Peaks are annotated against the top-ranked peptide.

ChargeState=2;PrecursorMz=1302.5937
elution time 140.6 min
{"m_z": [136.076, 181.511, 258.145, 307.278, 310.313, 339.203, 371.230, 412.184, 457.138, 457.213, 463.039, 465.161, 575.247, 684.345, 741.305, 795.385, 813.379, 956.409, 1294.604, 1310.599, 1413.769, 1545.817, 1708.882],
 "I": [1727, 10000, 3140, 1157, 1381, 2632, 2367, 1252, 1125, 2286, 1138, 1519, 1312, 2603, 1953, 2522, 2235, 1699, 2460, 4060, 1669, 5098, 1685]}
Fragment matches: 1310.599 -> y11; 465.161 -> b4; 741.305 -> b6; 956.409 -> b8; 1294.604 -> b11; 339.203 -> int. PLQ; 457.213 -> int. PLMD; 684.345 -> int. PLMDNL; 136.076 -> immonium Y
Candidate peptides:
#1 GYEDYLQSPLQPLMDNLESQTY (0.60)
Precursor neutral mass: 2603.173 Da

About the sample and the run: Organism: Homo sapiens. Sample conditions: strain: HEK293T; material: cells; genotype: overexpression of FLAG-tagged LARS; extract: anti-FLAG affinity purification, in-gel digest of LARS band. The peptides result from digestion with trypsin. For these measurements the instrument was Orbitrap Eclipse.